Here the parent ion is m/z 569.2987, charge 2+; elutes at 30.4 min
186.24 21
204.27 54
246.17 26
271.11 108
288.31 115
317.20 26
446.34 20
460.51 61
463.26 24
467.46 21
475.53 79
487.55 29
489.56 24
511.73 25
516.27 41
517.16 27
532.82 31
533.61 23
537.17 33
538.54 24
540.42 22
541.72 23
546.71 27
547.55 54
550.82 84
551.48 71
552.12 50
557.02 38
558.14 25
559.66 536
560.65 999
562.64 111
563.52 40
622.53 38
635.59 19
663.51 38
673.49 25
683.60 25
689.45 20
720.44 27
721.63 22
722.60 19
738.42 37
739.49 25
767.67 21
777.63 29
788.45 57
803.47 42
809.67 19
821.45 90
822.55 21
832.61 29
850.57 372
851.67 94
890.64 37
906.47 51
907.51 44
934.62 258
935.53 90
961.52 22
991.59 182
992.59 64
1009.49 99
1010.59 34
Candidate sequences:
#1 MRPMFGTLGK (near certain)
Modified residues: none
Calculated mass: 1136.5835 Da
Mass error: -0.5 ppm
Intensity explained: 55%
Bond coverage: 7 of 9
Order not shown by the fragments: M1-R2, P3-M4
Matched peaks: 186.24: y2-18, 204.27: y2, 271.11: b2-17, 288.31: b2, 516.27: b4, 560.65: p-18^2+, 622.53: y6, 663.51: b5, 720.44: b6, 803.47: b7-18, 821.45: b7, 822.55: b7 isotope, 832.61: y8-18, 850.57: y8, 851.67: y8 isotope, 934.62: b8, 935.53: b8 isotope, 991.59: b9, 992.59: b9 isotope

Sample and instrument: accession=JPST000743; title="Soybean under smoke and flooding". Sample conditions: organism: Glycine max. The digestion used trypsin. The instrument in this experiment was LTQ Orbitrap. Fragment masses are of low resolution, good to about 0.5 m/z.